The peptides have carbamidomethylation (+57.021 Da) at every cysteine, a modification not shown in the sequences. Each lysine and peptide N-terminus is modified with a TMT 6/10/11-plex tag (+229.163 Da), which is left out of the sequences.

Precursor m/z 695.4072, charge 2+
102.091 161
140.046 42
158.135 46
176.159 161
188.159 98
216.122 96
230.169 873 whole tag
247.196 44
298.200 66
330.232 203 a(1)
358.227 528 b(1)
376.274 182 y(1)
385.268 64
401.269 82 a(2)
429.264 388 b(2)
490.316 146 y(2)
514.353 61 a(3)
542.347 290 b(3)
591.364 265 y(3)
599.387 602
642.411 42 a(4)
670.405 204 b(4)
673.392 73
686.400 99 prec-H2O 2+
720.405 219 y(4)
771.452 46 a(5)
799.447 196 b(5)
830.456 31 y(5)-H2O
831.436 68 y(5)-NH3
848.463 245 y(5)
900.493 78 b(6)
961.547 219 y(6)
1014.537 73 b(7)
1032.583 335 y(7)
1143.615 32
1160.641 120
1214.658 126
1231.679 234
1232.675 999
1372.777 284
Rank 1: QALQETNK
Reliability: 0.99
Lower-ranked matches: nothing close
Chemical formula: C54[13C]8H106N14[15N]2O19
Theoretical neutral mass: 1388.8029 Da
Precursor error: -2.2 ppm
Backbone bonds with an ion: 7 of 7
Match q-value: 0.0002

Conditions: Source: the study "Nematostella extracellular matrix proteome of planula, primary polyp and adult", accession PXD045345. Species sampled: Nematostella vectensis. Sample details: material: decellularized mesoglea (extracellular matrix). The protein sample was treated with trypsin for digestion. The data come from Q Exactive.